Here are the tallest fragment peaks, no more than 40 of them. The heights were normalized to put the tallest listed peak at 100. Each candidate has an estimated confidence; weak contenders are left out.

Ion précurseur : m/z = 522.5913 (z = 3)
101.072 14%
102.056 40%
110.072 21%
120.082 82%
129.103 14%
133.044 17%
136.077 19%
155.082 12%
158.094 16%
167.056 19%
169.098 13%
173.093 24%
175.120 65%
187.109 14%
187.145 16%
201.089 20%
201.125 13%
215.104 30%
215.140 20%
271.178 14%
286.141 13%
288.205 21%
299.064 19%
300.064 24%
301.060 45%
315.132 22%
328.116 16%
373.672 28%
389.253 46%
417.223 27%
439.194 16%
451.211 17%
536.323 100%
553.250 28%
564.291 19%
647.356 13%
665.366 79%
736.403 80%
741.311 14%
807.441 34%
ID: VDAQDETAAEFTLR (prob. 99%)
Molecular formula: C66H104N18O26 | Precursor error: +9.7 ppm | Explained intensity: 69% | Cleavages seen: 9 of 13 | Protein: EMILIN-1 (EMILIN1, Q9Y6C2) | Residues: 546-559
What each peak is: {"y_4": 536.323, "F immonium": 120.082, "y_6": 736.403, "y_5": 665.366, "y_1": 175.120, "y_3": 389.253, "E immonium": 102.056, "y_7": 807.441, "b_2": 215.104, "internal TA": 173.093, "internal DAQ": 315.132, "y_2": 288.205, "internal TL": 215.140, "internal AE": 201.089, "y_1-17": 158.094, "internal TL-28": 187.145, "b_7-18": 741.311, "Q immonium": 101.072, "y_2-17": 271.178, "a_2": 187.109, "b_3": 286.141, "y_5-18": 647.356, "internal TA-18": 155.082}

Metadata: Sample from Homo sapiens. Cell-derived extracellular matrix decellularized, digested and analysed by multidimensional LC-MS/MS on a Q Exactive, with TMT 6-plex/7-plex isobaric labelling for quantitation. Protein digestion was performed with trypsin. Acquired with HCD fragmentation.